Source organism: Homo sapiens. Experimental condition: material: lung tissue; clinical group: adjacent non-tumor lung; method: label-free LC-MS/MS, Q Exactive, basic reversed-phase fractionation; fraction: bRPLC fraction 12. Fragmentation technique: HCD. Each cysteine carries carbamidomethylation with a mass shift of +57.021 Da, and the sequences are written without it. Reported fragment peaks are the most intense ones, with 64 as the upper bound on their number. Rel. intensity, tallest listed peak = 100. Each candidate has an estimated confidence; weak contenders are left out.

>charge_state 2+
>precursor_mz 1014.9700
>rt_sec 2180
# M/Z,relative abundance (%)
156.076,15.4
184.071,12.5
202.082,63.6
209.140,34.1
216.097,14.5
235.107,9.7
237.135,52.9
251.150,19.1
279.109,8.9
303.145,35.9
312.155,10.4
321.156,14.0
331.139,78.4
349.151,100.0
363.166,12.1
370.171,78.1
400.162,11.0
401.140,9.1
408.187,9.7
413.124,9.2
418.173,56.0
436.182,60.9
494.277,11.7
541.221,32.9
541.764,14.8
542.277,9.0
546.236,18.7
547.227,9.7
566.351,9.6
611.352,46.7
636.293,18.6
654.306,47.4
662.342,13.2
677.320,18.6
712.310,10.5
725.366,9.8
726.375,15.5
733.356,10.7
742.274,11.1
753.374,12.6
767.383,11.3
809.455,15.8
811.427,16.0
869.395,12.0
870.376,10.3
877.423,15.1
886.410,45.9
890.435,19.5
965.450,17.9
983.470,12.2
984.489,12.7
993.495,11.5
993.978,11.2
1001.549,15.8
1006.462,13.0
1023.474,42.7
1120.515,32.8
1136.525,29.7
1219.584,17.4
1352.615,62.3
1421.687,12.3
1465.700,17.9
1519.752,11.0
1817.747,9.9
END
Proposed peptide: (+43.01)-GTFSQLSELHCDKLHVD, probability 0.90
Molecular formula: C86H133N25O30S
Theoretical neutral mass: 2027.9371 Da
Explained intensity: 64%
Bond coverage: 10 of 16
Species: Homo sapiens
Measured neutral mass: 2027.925 Da
Fragment matches: b3 = 349.151; b3-H2O = 331.139; y3 = 370.171; b2 = 202.082; y11 = 1352.615; b4 = 436.182; b4-H2O = 418.173; internal-HV = 237.135; y5 = 611.352; y7 = 886.410; y8 = 1023.474; internal-HV-CO = 209.140; internal-HCDK = 541.221; internal-LH = 251.150; b5-H2O = 546.236; b6 = 677.320; y12 = 1465.700; y6 = 726.375; internal-SQ = 216.097; a3 = 321.156; p-NH3++ = 1006.462; b2-H2O = 184.071; internal-FSQ = 363.166; y7-NH3 = 869.395; y12++ = 733.356; internal-FS = 235.107; a4 = 408.187; internal-HCD = 413.124